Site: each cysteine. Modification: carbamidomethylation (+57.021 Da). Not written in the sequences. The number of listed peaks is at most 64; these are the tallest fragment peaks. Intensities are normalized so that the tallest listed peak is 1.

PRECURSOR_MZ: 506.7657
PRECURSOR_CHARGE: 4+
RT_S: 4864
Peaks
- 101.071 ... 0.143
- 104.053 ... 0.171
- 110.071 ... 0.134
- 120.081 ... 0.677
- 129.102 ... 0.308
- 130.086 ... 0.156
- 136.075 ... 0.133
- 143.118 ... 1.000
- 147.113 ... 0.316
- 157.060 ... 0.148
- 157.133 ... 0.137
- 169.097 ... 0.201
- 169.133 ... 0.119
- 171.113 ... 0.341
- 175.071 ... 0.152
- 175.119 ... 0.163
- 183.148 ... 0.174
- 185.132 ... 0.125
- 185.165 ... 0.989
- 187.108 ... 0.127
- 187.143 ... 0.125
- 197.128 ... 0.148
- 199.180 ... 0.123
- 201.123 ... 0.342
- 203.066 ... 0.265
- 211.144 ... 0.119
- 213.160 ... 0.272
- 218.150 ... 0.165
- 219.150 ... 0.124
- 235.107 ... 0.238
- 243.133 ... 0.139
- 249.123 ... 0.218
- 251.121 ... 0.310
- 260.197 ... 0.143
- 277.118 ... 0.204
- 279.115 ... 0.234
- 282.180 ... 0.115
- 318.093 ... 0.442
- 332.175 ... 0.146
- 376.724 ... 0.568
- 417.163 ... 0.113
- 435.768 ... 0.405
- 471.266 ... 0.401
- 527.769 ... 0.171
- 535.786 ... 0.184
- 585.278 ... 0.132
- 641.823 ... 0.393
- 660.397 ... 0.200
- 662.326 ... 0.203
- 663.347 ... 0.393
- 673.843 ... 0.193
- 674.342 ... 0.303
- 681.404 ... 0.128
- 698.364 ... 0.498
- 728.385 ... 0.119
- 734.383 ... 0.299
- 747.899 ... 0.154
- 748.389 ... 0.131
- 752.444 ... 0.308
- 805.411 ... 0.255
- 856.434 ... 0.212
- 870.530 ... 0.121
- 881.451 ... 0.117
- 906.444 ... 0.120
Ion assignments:
| m/z | ion |
|---|---|
| 110.07 | H immonium |
| 129.10 | y1-H2O |
| 130.09 | y1-NH3 |
| 147.11 | y1 |
| 185.17 | a2 |
| 213.16 | b2 |
| 282.18 | b3-H2O |
| 318.09 | int. SDD |
| 417.16 | int. SDDV |
| 527.77 | y9++ |
| 585.28 | y10++ |
| 641.82 | y11++ |
| 698.36 | y12++ |
| 747.90 | y13++ |
| 805.41 | y14++ |
| 906.44 | y16++ |
ID: VISDDVILDHAEREIGDK 90%
Modifications: none; Formula: C86H142N24O32; Calculated monoisotopic mass: 2023.0222 Da; Mass error: +5.7 ppm

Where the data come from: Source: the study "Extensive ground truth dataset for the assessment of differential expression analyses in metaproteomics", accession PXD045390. Proteolytic enzyme: trypsin. The mass spectrometer used was Orbitrap Exploris 480, with HCD as the fragmentation method.